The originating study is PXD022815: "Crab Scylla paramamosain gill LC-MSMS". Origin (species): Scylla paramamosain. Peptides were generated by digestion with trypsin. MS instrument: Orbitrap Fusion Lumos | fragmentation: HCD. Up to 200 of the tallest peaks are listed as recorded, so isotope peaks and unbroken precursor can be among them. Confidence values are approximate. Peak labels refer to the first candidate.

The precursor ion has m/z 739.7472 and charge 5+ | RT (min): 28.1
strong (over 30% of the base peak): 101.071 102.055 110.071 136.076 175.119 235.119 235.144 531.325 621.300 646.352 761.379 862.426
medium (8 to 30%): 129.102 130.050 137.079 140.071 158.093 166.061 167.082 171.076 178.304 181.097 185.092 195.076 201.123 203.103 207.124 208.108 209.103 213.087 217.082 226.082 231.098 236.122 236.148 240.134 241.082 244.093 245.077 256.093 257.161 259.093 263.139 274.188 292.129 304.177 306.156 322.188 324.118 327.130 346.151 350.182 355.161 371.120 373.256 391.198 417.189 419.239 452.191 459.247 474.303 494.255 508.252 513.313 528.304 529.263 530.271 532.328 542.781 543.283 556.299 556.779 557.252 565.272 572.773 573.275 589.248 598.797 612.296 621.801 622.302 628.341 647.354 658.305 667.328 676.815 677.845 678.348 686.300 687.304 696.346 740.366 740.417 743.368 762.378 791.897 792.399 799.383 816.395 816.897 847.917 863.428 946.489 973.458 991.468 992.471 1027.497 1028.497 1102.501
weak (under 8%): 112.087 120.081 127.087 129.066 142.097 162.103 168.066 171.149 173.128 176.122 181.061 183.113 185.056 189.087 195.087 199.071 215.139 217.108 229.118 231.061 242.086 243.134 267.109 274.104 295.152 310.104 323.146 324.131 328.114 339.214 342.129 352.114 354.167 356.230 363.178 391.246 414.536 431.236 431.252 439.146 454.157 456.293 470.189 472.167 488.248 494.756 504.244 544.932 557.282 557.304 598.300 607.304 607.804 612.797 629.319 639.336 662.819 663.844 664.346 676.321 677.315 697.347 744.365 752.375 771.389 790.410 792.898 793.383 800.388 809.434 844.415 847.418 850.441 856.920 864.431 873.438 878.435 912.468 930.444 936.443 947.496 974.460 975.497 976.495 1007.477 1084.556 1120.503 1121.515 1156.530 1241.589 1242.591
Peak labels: y1 at 175.12, y2 at 274.19, y3 at 373.26, y4 at 474.30, y5 at 531.33, y6 at 646.35, y7 at 761.38, y8 at 862.43, y9 at 991.47, y10 at 1120.50, b2 at 263.14, b3 at 391.20, b4 at 488.25, b6 at 696.35, b7 at 809.43, b8 at 946.49, b15++ at 816.40, y1-NH3 at 158.09, y2-NH3 at 257.16, y3-NH3 at 356.23, y4-H2O at 456.29, y5-H2O at 513.31, y6-H2O at 628.34, y6-NH3 at 629.32, y7-H2O at 743.37, y8-H2O at 844.42, y9-H2O at 973.46, y10-H2O at 1102.50, b5-H2O at 607.30, b7-NH3 at 792.40, a2 at 235.14, int. GA at 129.07, int. TV-CO at 173.13, int. TV-H2O at 183.11, int. TD-CO at 189.09, int. HG at 195.09, int. TD-H2O at 199.07, int. TV at 201.12, int. ET-CO at 203.10, int. PH-CO at 207.12, int. HA at 209.10, int. ET-H2O at 213.09, int. EI-CO at 215.14, int. TD at 217.08, int. EN-H2O at 226.08, int. LD at 229.12, int. DD at 231.06, int. ET at 231.10, int. PH at 235.12, int. EE-H2O at 241.08, int. EI at 243.13, int. EN at 244.09, int. DE at 245.08, int. DGT-H2O at 256.09, int. EE at 259.09, int. HE at 267.11, int. DGT at 274.10, int. YQ at 292.13, int. PHA at 306.16, int. HAL at 322.19, int. HGAG at 323.15, int. GHE at 324.13, int. QPH at 363.18, int. PHAL at 419.24, int. HALH at 459.25, int. PHALH at 556.30, imm(Q) at 101.07, imm(E) at 102.06, imm(H) at 110.07, imm(R-NH3) at 112.09, imm(Y) at 136.08, imm(Y) isotope at 137.08, y1 isotope at 176.12, int. PH isotope at 236.12, a2 isotope at 236.15, int. EE-H2O isotope at 242.09, y5 isotope at 532.33, y6 isotope at 647.35, b6 isotope at 697.35, y7-H2O isotope at 744.37, y7 isotope at 762.38, b15++ isotope at 816.90, y8 isotope at 863.43, y8 2nd isotope at 864.43, b8 isotope at 947.50, y9-H2O isotope at 974.46, y9 isotope at 992.47, y10 isotope at 1121.52
First choice: VYQPHALHPHGAGHEILDENETEEETDDGTVVR (0.99)
PTMs: none | Molecular formula: C157H236N46O58 | Theoretical neutral mass: 3693.6932 Da | Explained intensity: 61% | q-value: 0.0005 | From protein: Calponin-homology (CH) domain-containing protein (O3P69_019218, A0AAW0SWZ8) | Position in protein: 828-860 | Species: Scylla paramamosain